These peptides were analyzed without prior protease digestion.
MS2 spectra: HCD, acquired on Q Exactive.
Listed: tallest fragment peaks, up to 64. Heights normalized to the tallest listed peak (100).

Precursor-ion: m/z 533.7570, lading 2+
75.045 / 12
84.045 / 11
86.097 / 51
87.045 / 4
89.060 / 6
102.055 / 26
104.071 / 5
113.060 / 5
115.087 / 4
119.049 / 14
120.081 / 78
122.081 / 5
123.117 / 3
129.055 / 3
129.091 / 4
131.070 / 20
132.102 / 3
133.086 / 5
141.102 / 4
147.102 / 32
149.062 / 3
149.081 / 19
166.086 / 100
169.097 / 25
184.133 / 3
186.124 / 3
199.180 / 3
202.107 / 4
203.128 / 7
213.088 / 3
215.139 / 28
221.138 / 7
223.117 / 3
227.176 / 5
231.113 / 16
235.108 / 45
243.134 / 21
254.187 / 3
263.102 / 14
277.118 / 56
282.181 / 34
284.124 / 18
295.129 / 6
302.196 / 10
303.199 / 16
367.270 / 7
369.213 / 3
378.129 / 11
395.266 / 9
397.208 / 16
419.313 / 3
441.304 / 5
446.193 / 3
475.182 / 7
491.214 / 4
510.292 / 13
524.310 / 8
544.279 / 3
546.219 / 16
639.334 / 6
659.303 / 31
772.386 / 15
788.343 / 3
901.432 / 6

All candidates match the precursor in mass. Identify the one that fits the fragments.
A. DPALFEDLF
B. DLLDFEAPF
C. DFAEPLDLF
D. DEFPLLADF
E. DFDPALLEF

Choice E, DFDPALLEF. Per candidate, the matched b and y ions number 7 for A, 2 for B, 4 for C, 2 for D and 9 for E.

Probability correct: 99%
Annotated peaks: imm E-H2O 84.045 | imm L/I 86.097 | imm E 102.055 | imm F 120.081 | internal-PA-CO 141.102 | y1 166.086 | internal-PA 169.097 | internal-LL-CO 199.180 | internal-DP 213.088 | internal-LE-CO 215.139 | internal-LL 227.176 | a2 235.108 | internal-LE 243.134 | b2 263.102 | y2-H2O 277.118 | internal-PAL 282.181 | internal-DPA 284.124 | y2 295.129 | b3 378.129 | internal-PALL 395.266 | internal-DPAL 397.208 | b4 475.182 | internal-PALLE 524.310 | b5 546.219 | b6 659.303 | b7 772.386 | b8 901.432